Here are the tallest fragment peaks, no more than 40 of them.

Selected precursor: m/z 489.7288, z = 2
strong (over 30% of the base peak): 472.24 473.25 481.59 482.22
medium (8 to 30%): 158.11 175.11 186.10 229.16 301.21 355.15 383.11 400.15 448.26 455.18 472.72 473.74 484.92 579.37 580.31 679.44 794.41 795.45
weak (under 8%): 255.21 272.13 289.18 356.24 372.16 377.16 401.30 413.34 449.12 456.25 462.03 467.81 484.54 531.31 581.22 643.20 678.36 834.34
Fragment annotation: a2 158.11 | b2 186.10 | b3 or y3-H2O 301.21 | a4 372.16 | b4-NH3 383.11 | b4 400.15 | y4 448.26 | y4 13C 449.12 | precursor-NH3^2 481.59 | b5 531.31 | y5 579.37 | b6-NH3 643.20 | y6 678.36
Peptide: ANDVMETAK
Est. probability: 99%
Mods: none; Elemental formula: C39H67N11O16S; Share of listed intensity explained: 36%; Bond coverage: 4 of 8; Protein: J domain-containing protein (AB1Y20_012132, A0AB34IPQ1); Precursor neutral mass: 977.443 Da

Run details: Derived from Prymnesium parvum. The sample: strain: 12B1; material: lyophilized cell pellet; extract: tryptic peptides (urea/SDS lysate). For digestion, trypsin was used. Instrument and fragmentation method: Orbitrap Fusion, CID. Low-resolution MS/MS; allow 0.5 m/z on fragment masses.